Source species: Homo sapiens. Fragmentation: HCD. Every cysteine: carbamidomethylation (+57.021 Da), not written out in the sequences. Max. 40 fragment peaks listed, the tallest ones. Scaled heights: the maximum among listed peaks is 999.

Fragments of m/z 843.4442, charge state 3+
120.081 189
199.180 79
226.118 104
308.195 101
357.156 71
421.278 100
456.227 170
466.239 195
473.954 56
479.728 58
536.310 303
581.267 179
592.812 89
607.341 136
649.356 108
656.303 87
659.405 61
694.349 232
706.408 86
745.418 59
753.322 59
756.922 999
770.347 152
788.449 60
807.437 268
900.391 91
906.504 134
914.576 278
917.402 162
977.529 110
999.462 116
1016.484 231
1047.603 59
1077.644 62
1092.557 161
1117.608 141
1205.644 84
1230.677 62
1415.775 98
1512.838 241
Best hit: PQMVAENFVPPLLDAVLIDYQR - firm, 99%
Mods: none
Monoisotopic mass: 2527.3145 Da
Cleavages seen: 16 of 21
Protein: Exportin-1 (XPO1, O14980)
Position in protein: 769-790
Species: Homo sapiens
Observed mass: 2527.311 Da
Order not shown by the fragments: P1-Q2, A5-E6, P11-L12, Y20-R22
Peak identities: 120.081 [imm F] | 226.118 [b2] | 308.195 [internal-PPL] | 357.156 [b3] | 421.278 [internal-PPLL] | 456.227 [b4] | 466.239 [y3] | 581.267 [y4] | 607.341 [internal-PPLLDA] | 656.303 [b6] | 694.349 [y5] | 753.322 [b7-NH3] | 756.922 [y13++] | 770.347 [b7] | 807.437 [y6] | 900.391 [b8-NH3] | 906.504 [y7] | 917.402 [b8] | 977.529 [y8] | 999.462 [b9-NH3] | 1016.484 [b9] | 1092.557 [y9] | 1205.644 [y10] | 1415.775 [y12] | 1512.838 [y13]